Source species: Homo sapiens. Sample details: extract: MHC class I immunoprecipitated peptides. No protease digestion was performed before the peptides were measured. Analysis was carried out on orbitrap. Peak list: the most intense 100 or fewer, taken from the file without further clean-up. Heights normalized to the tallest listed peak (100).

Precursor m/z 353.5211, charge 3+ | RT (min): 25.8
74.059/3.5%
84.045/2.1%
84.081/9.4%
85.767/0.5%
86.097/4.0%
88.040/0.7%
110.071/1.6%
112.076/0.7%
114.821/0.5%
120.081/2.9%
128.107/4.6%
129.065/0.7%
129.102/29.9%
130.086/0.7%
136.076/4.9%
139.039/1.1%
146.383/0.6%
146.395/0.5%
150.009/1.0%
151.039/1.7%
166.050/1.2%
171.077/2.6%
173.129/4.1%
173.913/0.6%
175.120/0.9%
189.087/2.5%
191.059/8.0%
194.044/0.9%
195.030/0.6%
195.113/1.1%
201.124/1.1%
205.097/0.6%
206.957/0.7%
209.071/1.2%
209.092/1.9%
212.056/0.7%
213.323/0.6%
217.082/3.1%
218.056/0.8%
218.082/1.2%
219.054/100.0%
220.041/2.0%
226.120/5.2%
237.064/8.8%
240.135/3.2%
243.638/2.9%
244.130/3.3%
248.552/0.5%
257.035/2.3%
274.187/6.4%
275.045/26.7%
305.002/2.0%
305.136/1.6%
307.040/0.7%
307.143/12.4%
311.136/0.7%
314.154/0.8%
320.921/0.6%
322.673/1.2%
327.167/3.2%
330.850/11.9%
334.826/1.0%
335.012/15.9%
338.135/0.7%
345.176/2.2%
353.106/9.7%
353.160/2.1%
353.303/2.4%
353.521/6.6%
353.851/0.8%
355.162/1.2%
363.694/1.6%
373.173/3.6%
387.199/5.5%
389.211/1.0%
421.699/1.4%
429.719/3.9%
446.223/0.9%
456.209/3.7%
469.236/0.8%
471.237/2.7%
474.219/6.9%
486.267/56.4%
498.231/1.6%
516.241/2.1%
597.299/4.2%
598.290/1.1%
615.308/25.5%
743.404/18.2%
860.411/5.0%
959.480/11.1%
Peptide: VTDKEPDRV (prob. 99%)
PTMs: none | Error: +1.0 ppm | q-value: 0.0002 | Source protein: GATOR1 complex protein DEPDC5 (DEPDC5, O75140) | Stretches of unproven order: none
Ions assigned:
y2 274.187
y3 389.211
y3(2+) 195.113
y4 486.267
y4(2+) 243.638
y5 615.308
y6 743.404
y7(2+) 429.719
y8 959.480
b2 201.124
b8(2+) 471.237
y4-NH3 469.236
y5-H2O 597.299
y6-NH3(2+) 363.694
a2 173.129
precursor(3+) 353.521
TDK-H2O internal 327.167
TDK internal 345.176
DKE-H2O internal 355.162
DKE internal 373.173
TDKE internal 474.219
EPDR internal 498.231
imm T 74.059
imm E-H2O 84.045
imm K-NH3 84.081
imm D 88.040